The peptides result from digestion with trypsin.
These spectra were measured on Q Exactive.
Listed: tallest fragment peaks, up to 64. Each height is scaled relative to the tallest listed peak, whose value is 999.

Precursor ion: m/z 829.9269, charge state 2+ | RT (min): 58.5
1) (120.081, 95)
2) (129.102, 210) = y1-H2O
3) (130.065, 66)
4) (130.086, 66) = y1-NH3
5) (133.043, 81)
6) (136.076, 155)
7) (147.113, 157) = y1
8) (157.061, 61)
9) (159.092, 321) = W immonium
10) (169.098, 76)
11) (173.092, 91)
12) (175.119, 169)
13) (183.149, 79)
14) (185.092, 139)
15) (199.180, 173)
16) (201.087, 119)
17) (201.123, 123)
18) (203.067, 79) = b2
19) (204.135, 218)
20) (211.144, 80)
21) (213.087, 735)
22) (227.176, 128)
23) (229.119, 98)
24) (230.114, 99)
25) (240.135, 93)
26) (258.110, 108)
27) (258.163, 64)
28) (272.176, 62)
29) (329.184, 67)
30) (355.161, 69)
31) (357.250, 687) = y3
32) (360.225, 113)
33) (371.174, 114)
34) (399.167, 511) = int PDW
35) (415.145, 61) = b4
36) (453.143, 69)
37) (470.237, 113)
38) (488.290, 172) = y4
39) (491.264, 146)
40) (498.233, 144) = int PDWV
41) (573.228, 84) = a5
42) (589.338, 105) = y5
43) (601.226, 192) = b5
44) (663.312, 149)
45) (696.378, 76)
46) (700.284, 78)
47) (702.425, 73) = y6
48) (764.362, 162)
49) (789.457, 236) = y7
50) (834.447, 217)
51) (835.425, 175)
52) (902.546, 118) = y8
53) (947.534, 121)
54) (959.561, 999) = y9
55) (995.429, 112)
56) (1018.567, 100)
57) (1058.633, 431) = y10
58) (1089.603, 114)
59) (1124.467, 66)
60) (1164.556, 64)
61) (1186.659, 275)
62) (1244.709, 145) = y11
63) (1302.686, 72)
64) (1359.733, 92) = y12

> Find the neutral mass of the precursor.
By the relation M = (m/z − 1.00728) × 2, M is 1657.839 Da.

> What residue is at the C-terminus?
K, lysine.

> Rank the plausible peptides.
SDPDWVGLSLTMPLK
Certainty: near certain, 99%
Other possibilities: none
Another precursor seems to contribute: ILSDLGLC[+57.0215]YEVVEC[+57.0215]ATGDMGVGK, 3+, precursor 829.39. Ions: 204.135 [y2], 227.176 [b2], 360.225 [y4], 491.264 [y5], 663.312 [y7], 764.362 [y8], 995.429 [y10], 1124.467 [y11], 1164.556 [b10]